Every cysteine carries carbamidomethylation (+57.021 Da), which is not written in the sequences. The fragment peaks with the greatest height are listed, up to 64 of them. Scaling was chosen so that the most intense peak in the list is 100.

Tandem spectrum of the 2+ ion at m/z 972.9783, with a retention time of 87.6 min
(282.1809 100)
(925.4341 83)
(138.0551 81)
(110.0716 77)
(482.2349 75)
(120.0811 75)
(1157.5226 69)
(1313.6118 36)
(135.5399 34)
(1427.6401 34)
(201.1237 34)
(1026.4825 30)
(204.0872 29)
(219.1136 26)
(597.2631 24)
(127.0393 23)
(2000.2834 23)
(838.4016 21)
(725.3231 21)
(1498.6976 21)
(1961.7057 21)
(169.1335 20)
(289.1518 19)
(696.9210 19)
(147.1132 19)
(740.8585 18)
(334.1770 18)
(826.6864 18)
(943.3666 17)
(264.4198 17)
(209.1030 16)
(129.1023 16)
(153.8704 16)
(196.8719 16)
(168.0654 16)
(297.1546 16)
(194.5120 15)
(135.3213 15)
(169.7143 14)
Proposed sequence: LSVFANGVMTSIQDRYGS, 0.99
Modifications: none; Formula: C84H133N23O28S; Error: +0.5 ppm; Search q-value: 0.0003; Protein: ADP-ribosylation factor GTPase-activating protein 3 (Arfgap3, Q9D8S3); Observed mass: 1943.942 Da; Order not fixed by the main ion series: L1-S2, V3-F4, G7-V8, R15-S18
Peak labels: {"482.2349": "y4", "597.2631": "y5", "725.3231": "y6", "838.4016": "y7", "925.4341": "y8", "1026.4825": "y9", "1157.5226": "y10", "1313.6118": "y12", "1427.6401": "y13", "1498.6976": "y14", "201.1237": "b2", "282.1809": "b3-18", "219.1136": "internal FA", "334.1770": "internal SVF", "120.0811": "immonium F"}

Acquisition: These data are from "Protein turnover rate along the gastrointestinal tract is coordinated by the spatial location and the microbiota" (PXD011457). Source organism: Mus musculus. Conditions of this sample: fraction: SAX fraction pH 3. Cleaved with trypsin. Frag. method: HCD.